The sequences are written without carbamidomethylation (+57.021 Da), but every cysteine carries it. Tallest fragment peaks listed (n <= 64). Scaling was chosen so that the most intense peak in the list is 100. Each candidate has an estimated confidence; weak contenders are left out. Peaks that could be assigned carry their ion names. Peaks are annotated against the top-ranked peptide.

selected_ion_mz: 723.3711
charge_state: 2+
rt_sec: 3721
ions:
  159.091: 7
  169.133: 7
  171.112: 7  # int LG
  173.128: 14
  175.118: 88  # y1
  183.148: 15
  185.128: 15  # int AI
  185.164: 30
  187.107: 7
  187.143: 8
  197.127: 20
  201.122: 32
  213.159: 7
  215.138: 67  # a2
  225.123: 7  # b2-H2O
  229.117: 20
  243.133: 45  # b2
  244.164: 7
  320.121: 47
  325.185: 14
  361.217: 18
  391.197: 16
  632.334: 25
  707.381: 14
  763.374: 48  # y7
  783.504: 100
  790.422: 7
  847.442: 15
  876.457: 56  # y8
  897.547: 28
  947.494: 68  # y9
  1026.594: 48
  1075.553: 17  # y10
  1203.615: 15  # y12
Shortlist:
1. ELGAQAIM[Oxidation]AALGER 0.90
PTMs: oxidation on M8 | Molecular formula: C60H104N18O21S | Calculated monoisotopic mass: 1444.7344 Da | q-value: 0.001 | Stretches of unproven order: E1-L2, G3-A4, M8-E13

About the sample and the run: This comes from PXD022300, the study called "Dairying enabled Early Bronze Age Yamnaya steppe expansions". Recorded for this sample: organism: Homo sapiens; material: dental calculus (ancient). The protease here was trypsin. The mass spectrometer used for acquisition was Q Exactive HF.